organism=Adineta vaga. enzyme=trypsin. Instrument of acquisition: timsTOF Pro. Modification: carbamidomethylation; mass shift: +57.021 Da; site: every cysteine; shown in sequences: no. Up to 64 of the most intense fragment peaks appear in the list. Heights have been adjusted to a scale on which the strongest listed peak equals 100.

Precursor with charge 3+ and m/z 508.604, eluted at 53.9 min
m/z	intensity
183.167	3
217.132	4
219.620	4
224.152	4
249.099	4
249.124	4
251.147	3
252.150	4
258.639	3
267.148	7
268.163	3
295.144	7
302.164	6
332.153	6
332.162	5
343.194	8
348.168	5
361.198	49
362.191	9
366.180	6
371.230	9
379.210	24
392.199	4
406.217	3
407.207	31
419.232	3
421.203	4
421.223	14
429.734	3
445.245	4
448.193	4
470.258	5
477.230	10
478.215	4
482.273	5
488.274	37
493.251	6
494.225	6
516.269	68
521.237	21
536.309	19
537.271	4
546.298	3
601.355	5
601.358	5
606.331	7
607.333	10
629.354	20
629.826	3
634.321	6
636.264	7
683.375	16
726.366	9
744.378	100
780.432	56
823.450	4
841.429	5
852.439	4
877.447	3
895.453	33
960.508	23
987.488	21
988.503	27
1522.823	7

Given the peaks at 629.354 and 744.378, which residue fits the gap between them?
Gap of 115.024 observed, consistent with residue mass 115.027 for aspartate (D).

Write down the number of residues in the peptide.
12 residues.

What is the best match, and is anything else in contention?
HLQHIDPFFELK
Est. probability: 99%

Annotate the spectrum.
* 536.309 = y4
* 683.375 = y5
* 780.432 = y6
* 895.453 = y7
* 251.147 = b2
* 379.210 = b3
* 516.269 = b4
* 258.639 = b4 2+
* 629.354 = b5
* 744.378 = b6
* 841.429 = b7
* 421.223 = b7 2+
* 988.503 = b8
* 371.230 = y3-H2O
* 877.447 = y7-H2O
* 361.198 = b3-H2O
* 726.366 = b6-H2O
* 488.274 = a4
* 601.358 = a5
* 960.508 = a8
* 267.148 = int FF-CO
* 295.144 = int FF
* 366.180 = int HID
* 392.199 = int PFF
* 521.237 = int PFFE
* 537.271 = int FFEL
* 634.321 = int PFFEL

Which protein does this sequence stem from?
Damage-control phosphatase ARMT1 (EDS130_LOCUS2681, A0A813PZX5, Adineta ricciae), residues 762 to 773.

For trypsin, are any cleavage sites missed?
It has none.

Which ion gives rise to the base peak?
m/z 744.378 is labelled b6, which refers to the first 6 residues (HLQHID), charge 1+.

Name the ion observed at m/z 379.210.
The m/z 379.210 peak is b3, meaning the first 3 residues (HLQ), charge 1+.